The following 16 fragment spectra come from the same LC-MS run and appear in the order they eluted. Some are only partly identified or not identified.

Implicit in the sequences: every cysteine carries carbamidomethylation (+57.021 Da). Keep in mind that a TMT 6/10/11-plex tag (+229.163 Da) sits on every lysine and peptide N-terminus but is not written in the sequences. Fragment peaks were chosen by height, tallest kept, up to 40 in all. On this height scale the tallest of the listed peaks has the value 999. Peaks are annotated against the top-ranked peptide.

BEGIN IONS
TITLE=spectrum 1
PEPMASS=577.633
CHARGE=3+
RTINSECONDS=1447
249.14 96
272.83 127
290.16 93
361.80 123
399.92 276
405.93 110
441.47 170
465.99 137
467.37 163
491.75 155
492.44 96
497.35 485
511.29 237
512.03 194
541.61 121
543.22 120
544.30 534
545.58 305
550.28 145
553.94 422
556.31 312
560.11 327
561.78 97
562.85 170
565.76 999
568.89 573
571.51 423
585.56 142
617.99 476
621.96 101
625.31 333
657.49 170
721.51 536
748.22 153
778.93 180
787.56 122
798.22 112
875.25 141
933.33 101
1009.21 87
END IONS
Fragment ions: 249.14 y5++; 399.92 y8++; 467.37 b9++; 497.35 y5+; 544.30 b11++; 550.28 b4-H2O+; 553.94 y12++; 571.51 p-H2O+++; 617.99 b12++; 625.31 b5+; 657.49 b13-H2O++; 798.22 y8+; 933.33 b9+
Sequence: SGPPGPPGGPGM(ox)PPGGR(me) [0.25] or SGPPGPPGGP(ox)GMPPGGR(me) [0.05] or none of these [0.70]
Same sequence; the site is what is uncertain.
Measured neutral mass: 1729.877 Da

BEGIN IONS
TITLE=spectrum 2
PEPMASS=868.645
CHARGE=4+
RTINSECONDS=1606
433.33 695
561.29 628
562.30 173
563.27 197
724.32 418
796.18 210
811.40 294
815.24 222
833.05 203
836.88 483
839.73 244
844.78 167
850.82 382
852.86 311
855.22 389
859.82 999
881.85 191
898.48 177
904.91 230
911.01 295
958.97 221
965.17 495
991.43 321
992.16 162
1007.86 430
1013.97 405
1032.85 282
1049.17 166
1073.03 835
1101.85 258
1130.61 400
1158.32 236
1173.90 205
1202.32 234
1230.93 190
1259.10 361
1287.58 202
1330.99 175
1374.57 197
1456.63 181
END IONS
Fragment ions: 433.33 y2+; 561.29 y3+; 562.30 y3+ 13C; 563.27 b11++; 724.32 y4+; 796.18 b6+; 811.40 y5+; 844.78 y26+++; 898.48 y6+; 991.43 b20++; 992.16 y20++; 1049.17 y21++; 1073.03 b21++; 1101.85 b22++; 1130.61 y22++; 1158.32 b24++; 1173.90 y23++; 1202.32 b25++; 1230.93 b26++; 1259.10 b27++; 1287.58 b28++; 1330.99 b29++; 1374.57 b30++
Sequence: SGGN(deam)SYGSGGASYNPGSHGGYGGGSGGGSSYQGK [0.75] or SGGNSYGSGGASYN(deam)PGSHGGYGGGSGGGSSYQGK [0.05] or none of these [0.20]
Same sequence; the site is what is uncertain.
From protein: Interleukin enhancer-binding factor 3 (ILF3, Q12906)
Measured neutral mass: 3470.551 Da

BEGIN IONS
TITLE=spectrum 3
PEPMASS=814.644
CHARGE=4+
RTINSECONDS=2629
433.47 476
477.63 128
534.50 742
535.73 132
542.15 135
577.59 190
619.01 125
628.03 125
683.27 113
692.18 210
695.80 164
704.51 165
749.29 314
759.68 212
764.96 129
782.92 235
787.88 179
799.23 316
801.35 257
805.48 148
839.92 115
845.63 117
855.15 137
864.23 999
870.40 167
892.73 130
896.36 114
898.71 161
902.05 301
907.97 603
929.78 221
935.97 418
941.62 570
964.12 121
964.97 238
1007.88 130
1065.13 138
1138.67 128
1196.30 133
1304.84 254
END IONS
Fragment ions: 433.47 y2+; 477.63 b6++; 534.50 y3+; 542.15 b7++; 577.59 b8++; 628.03 b9++; 692.18 b10++; 704.51 y5+; 749.29 b11++; 764.96 y12++; 799.23 b12++; 855.15 b13-H2O++; 864.23 b13++; 898.71 b14-H2O++; 964.97 b15++; 1007.88 b16++; 1065.13 b17++; 1138.67 b18++; 1196.30 b19++; 1304.84 b21++
Sequence: QYHPVVEATQNTESNSNM(ox)DCGLTGK as its M+1 isotope [0.95]
Mods: oxidation on M18
From protein: Lysine-specific demethylase 9 (RSBN1, Q5VWQ0)
Measured neutral mass: 3254.547 Da (M+1 peak)

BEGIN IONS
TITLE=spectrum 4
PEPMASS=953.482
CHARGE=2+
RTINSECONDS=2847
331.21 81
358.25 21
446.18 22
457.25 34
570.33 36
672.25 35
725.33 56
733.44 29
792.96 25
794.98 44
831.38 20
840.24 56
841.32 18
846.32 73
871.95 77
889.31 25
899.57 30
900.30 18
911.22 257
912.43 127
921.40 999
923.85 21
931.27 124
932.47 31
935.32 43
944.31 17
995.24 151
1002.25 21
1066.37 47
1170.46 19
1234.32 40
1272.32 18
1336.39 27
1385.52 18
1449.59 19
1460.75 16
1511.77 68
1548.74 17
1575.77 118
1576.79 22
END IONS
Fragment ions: 331.21 y3+; 358.25 b1+; 446.18 y4+; 457.25 b2+; 570.33 b3+; 672.25 y6+; 733.44 b4+; 840.24 y8+; 841.32 y8+ 13C; 911.22 y9+; 995.24 b6+; 1066.37 b7+; 1234.32 b9+; 1336.39 y12+; 1460.75 b11+; 1575.77 b12+; 1576.79 b12+ 13C
Sequence: QVIYM(ox)DAPAPEN(deam)GVR [0.99]
Mods: oxidation on M5 and deamidation on N12
From protein: Laminin subunit alpha-1 (LAMA1, P25391)
Measured neutral mass: 1904.949 Da

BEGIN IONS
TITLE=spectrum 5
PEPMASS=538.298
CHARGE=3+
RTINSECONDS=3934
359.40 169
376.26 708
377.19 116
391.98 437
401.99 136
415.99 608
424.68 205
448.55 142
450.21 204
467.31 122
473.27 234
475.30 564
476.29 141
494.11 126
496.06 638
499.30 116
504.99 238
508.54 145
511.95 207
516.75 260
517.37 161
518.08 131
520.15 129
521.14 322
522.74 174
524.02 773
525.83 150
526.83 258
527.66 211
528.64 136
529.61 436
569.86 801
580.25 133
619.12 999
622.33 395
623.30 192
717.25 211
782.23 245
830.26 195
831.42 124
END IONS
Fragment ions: 359.40 b4++; 376.26 y1+; 377.19 y1+ 13C; 391.98 y4++; 415.99 b5++; 475.30 y2+; 476.29 y2+ 13C; 496.06 b6++; 619.12 b8++; 622.33 y3+; 623.30 y3+ 13C; 717.25 b4+; 830.26 b5+; 831.42 b5+ 13C
Sequence: QACQICFVK as its M+1 isotope [0.99]
Mods: only the fixed ones
From protein: Zinc finger CCCH domain-containing protein 7A (ZC3H7A, Q8IWR0)
Measured neutral mass: 1611.872 Da (M+1 peak)

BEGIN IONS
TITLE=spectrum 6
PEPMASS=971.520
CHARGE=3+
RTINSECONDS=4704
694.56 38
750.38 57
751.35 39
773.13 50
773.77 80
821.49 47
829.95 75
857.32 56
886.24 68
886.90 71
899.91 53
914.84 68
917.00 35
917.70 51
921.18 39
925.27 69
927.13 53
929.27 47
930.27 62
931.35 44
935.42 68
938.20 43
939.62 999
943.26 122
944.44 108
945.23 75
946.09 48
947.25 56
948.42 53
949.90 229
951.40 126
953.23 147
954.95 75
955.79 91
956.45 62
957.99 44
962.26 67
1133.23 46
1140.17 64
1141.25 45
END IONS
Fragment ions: 951.40 y10-NH3+
Sequence: KLCQPQSTGSLLGDPAASSPPGER as its M+1 isotope [0.50] or none of these [0.50]
Measured neutral mass: 2911.538 Da (M+1 peak)

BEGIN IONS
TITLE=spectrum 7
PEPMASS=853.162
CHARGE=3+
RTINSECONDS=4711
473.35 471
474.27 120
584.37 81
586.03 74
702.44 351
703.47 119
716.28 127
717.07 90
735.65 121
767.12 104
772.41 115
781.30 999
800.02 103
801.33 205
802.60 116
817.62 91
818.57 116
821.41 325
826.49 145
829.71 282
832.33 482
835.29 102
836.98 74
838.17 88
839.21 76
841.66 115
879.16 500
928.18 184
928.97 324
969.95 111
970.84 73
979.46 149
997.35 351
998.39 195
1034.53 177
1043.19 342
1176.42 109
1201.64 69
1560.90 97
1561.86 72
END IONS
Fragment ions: 473.35 y2+; 474.27 y2+ 13C; 584.37 y3-NH3+; 586.03 b6++; 702.44 y4+; 703.47 y4+ 13C; 716.28 b8++; 772.41 b9-NH3++ or b9-H2O++; 781.30 b9++; 801.33 y5+; 829.71 b10++ or b3+; 879.16 b11++; 928.97 b12++; 969.95 b13-H2O++; 979.46 b13++ or y7-H2O+; 997.35 y7+; 998.39 y7+ 13C; 1034.53 b14-NH3++ or b14-H2O++; 1043.19 b14++; 1560.90 b9+; 1561.86 b9+ 13C
Sequence: IKELNNTCEPVVTQPK [0.99]
Mods: only the fixed ones
From protein: Heat shock protein 105 kDa (HSPH1, Q92598)
Measured neutral mass: 2556.464 Da

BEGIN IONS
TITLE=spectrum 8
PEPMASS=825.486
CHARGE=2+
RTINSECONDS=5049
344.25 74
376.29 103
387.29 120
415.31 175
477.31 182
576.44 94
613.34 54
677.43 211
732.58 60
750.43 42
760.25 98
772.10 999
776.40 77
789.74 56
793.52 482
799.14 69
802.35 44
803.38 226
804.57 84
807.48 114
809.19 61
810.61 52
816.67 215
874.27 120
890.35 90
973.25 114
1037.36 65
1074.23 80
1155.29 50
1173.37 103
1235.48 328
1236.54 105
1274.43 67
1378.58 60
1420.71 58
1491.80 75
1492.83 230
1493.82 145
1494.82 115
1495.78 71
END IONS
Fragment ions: 344.25 b2+; 376.29 y1+; 387.29 a3+; 415.31 b3+; 477.31 y2+; 576.44 y3+; 613.34 b5+; 677.43 y4+; 760.25 b6+; 776.40 y5+; 816.67 p-H2O++; 874.27 b7+; 890.35 y6+; 973.25 b8+; 1037.36 y7+; 1074.23 b9+; 1155.29 b10-H2O+; 1173.37 b10+; 1235.48 y9+; 1236.54 y9+ 13C; 1274.43 b11+
Sequence: GGAPTFNVTVTK [0.99]
Mods: only the fixed ones
From protein: Profilin-1 (PFN1, P07737)
Measured neutral mass: 1648.957 Da

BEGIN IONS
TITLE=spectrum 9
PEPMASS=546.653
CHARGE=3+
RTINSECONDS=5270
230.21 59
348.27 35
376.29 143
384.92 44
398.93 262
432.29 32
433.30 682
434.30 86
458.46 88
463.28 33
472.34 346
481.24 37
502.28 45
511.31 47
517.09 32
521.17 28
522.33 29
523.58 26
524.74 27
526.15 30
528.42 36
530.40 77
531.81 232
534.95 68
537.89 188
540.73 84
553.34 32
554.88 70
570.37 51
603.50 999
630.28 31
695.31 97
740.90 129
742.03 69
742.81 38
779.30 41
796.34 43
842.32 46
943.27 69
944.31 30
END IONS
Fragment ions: 348.27 y4++; 376.29 y1+; 398.93 b5++; 433.30 y2+; 434.30 y2+ 13C; 472.34 b6++; 534.95 y7++; 540.73 p-H2O+++; 553.34 b3-NH3+; 570.37 b3+; 603.50 b8++; 695.31 y4+; 796.34 b5+; 842.32 y5+
Sequence: RALPEFFN(deam)GK [0.98]
Mods: deamidation on N8
Measured neutral mass: 1636.937 Da

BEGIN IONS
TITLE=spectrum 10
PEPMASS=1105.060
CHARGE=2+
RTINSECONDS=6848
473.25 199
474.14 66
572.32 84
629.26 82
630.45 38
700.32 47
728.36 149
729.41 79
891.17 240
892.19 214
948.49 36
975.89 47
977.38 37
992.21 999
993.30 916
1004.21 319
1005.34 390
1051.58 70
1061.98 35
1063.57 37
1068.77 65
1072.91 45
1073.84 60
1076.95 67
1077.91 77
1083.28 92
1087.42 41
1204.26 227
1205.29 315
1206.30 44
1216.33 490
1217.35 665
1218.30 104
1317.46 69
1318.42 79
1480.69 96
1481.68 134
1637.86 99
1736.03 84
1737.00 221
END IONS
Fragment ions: 473.25 b3+; 474.14 b3+ 13C; 572.32 b4+; 629.26 b5+; 630.45 b5+ 13C; 700.32 a6+; 728.36 b6+; 729.41 b6+ 13C; 891.17 b7+; 992.21 y8+; 1004.21 b8+; 1204.26 y10+; 1216.33 b10+; 1317.46 y11+; 1480.69 y12+; 1736.03 y15+
Sequence: GADVGVYIPDPTQEAQYR as its M+1 isotope [0.75] or GADVGVYIPDPTQEAQ(deam)YR [0.05] or GADVGVYIPDPTQ(deam)EAQYR [0.05]
A deamidated peptide is hard to tell from a heavier isotope of the unmodified one.
From protein: Mediator of RNA polymerase II transcription subunit 13 (MED13, Q9UHV7)
Measured neutral mass: 2208.105 Da (M+1 peak)

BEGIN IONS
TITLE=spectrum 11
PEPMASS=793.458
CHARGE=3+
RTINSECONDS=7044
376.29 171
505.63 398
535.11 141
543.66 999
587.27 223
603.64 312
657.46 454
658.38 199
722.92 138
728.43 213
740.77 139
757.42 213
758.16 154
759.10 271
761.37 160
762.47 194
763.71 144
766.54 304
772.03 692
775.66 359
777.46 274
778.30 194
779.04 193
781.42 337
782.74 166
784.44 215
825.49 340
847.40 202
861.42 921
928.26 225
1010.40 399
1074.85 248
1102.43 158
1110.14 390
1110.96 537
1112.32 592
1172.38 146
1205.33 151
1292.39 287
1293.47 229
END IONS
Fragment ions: 376.29 y1+; 543.66 y6++; 657.46 y4+; 658.38 y4+ 13C; 728.43 y5+; 762.47 y10-H2O++; 825.49 b10++; 861.42 b11++; 1010.40 y14++; 1292.39 b9+; 1293.47 b9+ 13C
Sequence: EGFCLQNVDKAPLAK as its M+1 isotope [0.65] or none of these [0.35]
Measured neutral mass: 2377.352 Da (M+1 peak)

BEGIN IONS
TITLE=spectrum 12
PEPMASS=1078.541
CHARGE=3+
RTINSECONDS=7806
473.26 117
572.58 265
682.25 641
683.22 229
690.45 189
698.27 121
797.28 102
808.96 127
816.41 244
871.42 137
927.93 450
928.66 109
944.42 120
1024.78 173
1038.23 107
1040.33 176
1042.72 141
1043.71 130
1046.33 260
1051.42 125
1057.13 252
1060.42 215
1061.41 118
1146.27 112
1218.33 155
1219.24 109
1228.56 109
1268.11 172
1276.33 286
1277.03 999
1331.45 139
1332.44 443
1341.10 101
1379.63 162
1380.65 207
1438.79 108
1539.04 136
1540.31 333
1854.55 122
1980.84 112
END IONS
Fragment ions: 473.26 b2+; 682.25 y5+; 683.22 y5+ 13C; 690.45 y11++; 797.28 y6+; 871.42 b14++; 927.93 b15++; 944.42 y7+; 1024.78 b17++; 1040.33 y18++ or y8-NH3+; 1268.11 b21-NH3++ or b21-H2O++; 1277.03 b21++; 1331.45 y23++; 1332.44 b22-H2O++; 1341.10 b22++; 1379.63 y11+
Sequence: ENVPENSRPATGYPLPPQIFN(deam)ESQYR [0.85] or none of these [0.15]
Mods: deamidation on N21
From protein: Adapter SH3BGRL (SH3BGRL, O75368)
Measured neutral mass: 3232.601 Da

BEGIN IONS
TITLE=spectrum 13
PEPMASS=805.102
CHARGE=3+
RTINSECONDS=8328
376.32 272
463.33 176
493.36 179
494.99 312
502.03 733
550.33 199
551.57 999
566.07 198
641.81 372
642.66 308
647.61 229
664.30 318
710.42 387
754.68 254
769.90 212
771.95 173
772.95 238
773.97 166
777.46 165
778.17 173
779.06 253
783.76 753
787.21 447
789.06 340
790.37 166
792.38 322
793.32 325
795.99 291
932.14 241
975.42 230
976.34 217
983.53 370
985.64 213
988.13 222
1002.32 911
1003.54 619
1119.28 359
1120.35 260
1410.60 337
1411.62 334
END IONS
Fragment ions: 376.32 y1+; 463.33 y2+; 502.03 y7++; 550.33 y3+; 566.07 y8++; 641.81 b9++; 647.61 y9++; 664.30 y4+; 754.68 b11++; 792.38 y5+; 932.14 b14++; 975.42 b15++; 1002.32 y7+; 1410.60 b10+; 1411.62 b10+ 13C
Sequence: LSCSELSLYQPLQNSSK as its M+1 isotope [0.99]
Mods: only the fixed ones
From protein: Tyrosine-protein phosphatase non-receptor type 13 (PTPN13, Q12923)
Measured neutral mass: 2412.284 Da (M+1 peak)

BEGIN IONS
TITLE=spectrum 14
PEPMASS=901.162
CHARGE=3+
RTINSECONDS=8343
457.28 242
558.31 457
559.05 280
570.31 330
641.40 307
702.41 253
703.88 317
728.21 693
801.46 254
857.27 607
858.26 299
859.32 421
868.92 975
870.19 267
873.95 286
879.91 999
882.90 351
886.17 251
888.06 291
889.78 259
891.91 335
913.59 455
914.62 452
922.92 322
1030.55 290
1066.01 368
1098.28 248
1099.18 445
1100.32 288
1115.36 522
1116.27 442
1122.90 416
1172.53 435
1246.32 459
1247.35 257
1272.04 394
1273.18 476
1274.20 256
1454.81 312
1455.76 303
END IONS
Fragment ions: 457.28 b2+; 558.31 y7++; 570.31 b3+; 641.40 b4+; 728.21 y10++; 801.46 y11++; 857.27 b6+; 889.78 b14-H2O++ or b14-NH3++; 922.92 y13++; 1030.55 y15++; 1066.01 y16++; 1098.28 y7-NH3+; 1115.36 y7+; 1116.27 y7+ 13C; 1122.90 y17++; 1172.53 y18++; 1246.32 b9+; 1247.35 b9+ 13C; 1454.81 y10+; 1455.76 y10+ 13C
Sequence: QVLATDQNFPLEPIEDEKR as its M+1 isotope [0.98]
Mods: only the fixed ones
From protein: Nucleic acid dioxygenase ALKBH1 (ALKBH1, Q13686)
Measured neutral mass: 2700.464 Da (M+1 peak)

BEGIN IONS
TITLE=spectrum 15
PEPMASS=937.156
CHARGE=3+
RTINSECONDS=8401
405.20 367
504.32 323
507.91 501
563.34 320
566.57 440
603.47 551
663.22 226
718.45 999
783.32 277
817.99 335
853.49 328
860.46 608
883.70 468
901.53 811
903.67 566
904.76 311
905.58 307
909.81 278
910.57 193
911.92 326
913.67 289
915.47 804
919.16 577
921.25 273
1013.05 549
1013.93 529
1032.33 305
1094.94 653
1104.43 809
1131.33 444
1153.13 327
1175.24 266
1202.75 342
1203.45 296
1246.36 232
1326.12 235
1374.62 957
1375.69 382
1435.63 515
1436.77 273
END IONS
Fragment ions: 405.20 y3+; 504.32 y4+; 563.34 b3+; 603.47 y5+; 718.45 y13++; 817.99 b13++; 853.49 b14++; 860.46 y8+; 1032.33 b8+; 1094.94 b19-H2O++; 1104.43 y10+; 1175.24 y11+; 1203.45 b21++; 1246.36 b10+; 1374.62 b11+; 1375.69 b11+ 13C; 1435.63 y13+; 1436.77 y13+ 13C
Sequence: VYAPASTLVDQPYAN(deam)EGTVVVTER [0.90]
Mods: deamidation on N15
From protein: Desmoglein-2 (DSG2, Q14126)
Measured neutral mass: 2808.446 Da

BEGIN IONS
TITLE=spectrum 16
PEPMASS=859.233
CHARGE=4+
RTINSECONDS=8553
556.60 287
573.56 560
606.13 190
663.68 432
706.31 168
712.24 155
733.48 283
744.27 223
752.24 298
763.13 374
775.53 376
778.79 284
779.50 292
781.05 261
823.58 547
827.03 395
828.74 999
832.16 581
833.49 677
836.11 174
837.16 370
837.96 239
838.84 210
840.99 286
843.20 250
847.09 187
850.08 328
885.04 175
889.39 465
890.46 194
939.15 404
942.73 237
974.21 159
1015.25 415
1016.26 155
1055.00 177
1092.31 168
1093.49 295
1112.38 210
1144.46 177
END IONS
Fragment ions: 556.60 b6++; 573.56 y7++; 606.13 b7++; 663.68 b8++; 733.48 y2+; 775.53 y10++; 828.74 b11++; 885.04 b12++; 889.39 y12++; 939.15 y13++; 942.73 b13++; 1055.00 y15++; 1112.38 y16++; 1144.46 b16++
Sequence: KIPSLNVDCAVLDCEDGVAANKK as its M+1 isotope [0.98]
Mods: only the fixed ones
From protein: Citramalyl-CoA lyase, mitochondrial (CLYBL, Q8N0X4)
Measured neutral mass: 3432.903 Da (M+1 peak)

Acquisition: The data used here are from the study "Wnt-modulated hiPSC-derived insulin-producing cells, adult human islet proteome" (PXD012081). Derived from Homo sapiens. Conditions of this sample: run type: fraction series; material: hiPSC-derived pancreatic endocrine cells and adult pancreatic islets (mixed in TMT pool); extract: basic pH reversed-phase peptide fraction. Digest: trypsin. Precursors were fragmented using CID; instrument: Orbitrap Fusion. Fragment m/z values are accurate only to about 0.5.